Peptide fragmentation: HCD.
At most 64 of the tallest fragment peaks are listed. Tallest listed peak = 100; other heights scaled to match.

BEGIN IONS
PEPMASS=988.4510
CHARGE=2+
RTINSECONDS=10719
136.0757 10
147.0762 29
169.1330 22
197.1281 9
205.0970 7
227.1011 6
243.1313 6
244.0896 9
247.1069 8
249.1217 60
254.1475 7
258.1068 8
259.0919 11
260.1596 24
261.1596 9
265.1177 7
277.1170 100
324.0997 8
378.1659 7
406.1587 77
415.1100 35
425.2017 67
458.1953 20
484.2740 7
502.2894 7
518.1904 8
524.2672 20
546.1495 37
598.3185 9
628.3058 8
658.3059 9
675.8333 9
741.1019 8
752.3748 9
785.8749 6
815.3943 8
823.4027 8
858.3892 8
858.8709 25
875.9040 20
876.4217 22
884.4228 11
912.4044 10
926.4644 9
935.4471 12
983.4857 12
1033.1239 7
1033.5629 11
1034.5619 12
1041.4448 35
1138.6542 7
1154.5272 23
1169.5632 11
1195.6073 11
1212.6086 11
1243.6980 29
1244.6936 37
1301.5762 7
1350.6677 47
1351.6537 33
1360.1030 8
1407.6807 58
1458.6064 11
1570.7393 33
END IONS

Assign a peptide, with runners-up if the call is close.
FEEYGPVIEC(+57.02)DIVKDY [near certain]

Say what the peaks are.
425.2017: y3, 524.2672: y4, 752.3748: y6, 912.4044: y7, 1041.4448: y8, 1154.5272: y9, 1350.6677: y11, 675.8333: y11^2, 1407.6807: y12, 1570.7393: y13, 785.8749: y13^2, 277.1170: b2, 406.1587: b3, 935.4471: b8, 249.1217: a2, 378.1659: a3, 169.1330: internal PV-28, 197.1281: internal PV, 243.1313: internal IE, 254.1475: internal GPV, 259.0919: internal EE, 518.1904: internal IEC(+57.02)D, 136.0757: Y immonium

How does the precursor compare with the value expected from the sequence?
With a calculated m/z of 988.4533, the error comes to -2.4 ppm.

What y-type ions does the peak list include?
y3, y4, y6, y7, y8, y9, y11, y12 and y13.